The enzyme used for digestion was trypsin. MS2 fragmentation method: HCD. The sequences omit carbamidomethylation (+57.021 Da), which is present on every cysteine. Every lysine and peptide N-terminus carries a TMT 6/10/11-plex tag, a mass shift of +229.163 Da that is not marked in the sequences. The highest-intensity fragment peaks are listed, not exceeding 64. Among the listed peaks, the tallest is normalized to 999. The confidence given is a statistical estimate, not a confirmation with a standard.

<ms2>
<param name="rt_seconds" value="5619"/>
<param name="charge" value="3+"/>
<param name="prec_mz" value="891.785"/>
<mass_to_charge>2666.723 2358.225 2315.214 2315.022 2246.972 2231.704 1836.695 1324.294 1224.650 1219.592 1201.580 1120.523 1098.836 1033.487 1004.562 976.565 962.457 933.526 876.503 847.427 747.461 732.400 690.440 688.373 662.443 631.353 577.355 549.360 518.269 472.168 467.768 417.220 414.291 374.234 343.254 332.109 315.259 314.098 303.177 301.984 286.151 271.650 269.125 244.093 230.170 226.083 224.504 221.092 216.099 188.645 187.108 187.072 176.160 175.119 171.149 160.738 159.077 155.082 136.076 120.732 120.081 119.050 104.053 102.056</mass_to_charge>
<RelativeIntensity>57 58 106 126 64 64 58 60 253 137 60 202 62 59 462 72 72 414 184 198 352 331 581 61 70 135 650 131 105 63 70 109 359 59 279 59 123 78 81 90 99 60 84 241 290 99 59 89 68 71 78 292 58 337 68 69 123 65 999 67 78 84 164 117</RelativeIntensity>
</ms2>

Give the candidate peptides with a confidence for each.
* LAYIGEGAYGMVVSADDTLTNQR (very high)

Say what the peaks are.
102.056,immonium E
104.053,immonium M
136.076,immonium Y
159.077,internal SA
175.119,y1
187.072,internal GE
187.108,internal VS
216.099,internal TN
221.092,internal YG
226.083,internal GEG-H2O
230.170,intact tag
244.093,internal GEG
286.151,y2-NH3
303.177,y2
314.098,internal DDT-H2O
315.259,a1
332.109,internal DDT
343.254,b1
414.291,b2
417.220,y3
518.269,y4
549.360,a3
577.355,b3
631.353,y5
662.443,a4
690.440,b4
732.400,y6
747.461,b5
847.427,y7
876.503,b6
933.526,b7
962.457,y8
976.565,a8
1004.562,b8
1033.487,y9
1120.523,y10
1201.580,y11-H2O
1219.592,y11
1224.650,b10

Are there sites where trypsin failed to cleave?
Missed sites: 0.

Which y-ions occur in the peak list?
y1, y2, y3, y4, y5, y6, y7, y8, y9, y10 and y11.

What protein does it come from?
Mitogen-activated protein kinase ERK-A (rl, P40417), residues 41 to 63 (other genes whose proteins hold it: 2).

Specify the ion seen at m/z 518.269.
m/z 518.269 is y4: the last 4 residues (TNQR), charge 1+.